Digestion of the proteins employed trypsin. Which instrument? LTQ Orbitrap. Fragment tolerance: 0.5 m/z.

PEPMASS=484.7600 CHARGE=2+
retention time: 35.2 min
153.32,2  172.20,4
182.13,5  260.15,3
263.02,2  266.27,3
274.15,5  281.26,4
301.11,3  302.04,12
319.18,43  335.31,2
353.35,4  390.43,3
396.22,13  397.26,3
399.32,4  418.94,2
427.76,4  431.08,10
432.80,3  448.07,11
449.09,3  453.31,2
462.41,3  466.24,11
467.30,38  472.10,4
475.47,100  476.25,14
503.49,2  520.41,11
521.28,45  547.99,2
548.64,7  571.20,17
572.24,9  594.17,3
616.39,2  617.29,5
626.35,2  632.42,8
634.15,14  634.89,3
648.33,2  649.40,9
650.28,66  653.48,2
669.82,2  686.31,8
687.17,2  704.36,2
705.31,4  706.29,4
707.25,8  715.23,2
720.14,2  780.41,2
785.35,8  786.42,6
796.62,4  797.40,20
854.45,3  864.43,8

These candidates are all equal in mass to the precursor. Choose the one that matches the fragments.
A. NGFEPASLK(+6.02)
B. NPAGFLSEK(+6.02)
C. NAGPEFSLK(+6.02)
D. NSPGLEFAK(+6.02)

A. Matched b and y ions stand at 13 for A, 5 for B, 6 for C and 4 for D.

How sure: very strong, 99%
Ions assigned: y2 266.27, y3 353.35, y5 521.28, y6 650.28, y7 797.40, y8 854.45, b2 172.20, b3 319.18, b4 448.07, b6 616.39, y6-H2O 632.42, y7-NH3 780.41, b3-H2O 301.11, b3-NH3 302.04, b4-NH3 431.08, b7-NH3 686.31, prec-H2O++ 475.47, b4 iso1 449.09, b7-NH3 iso1 687.17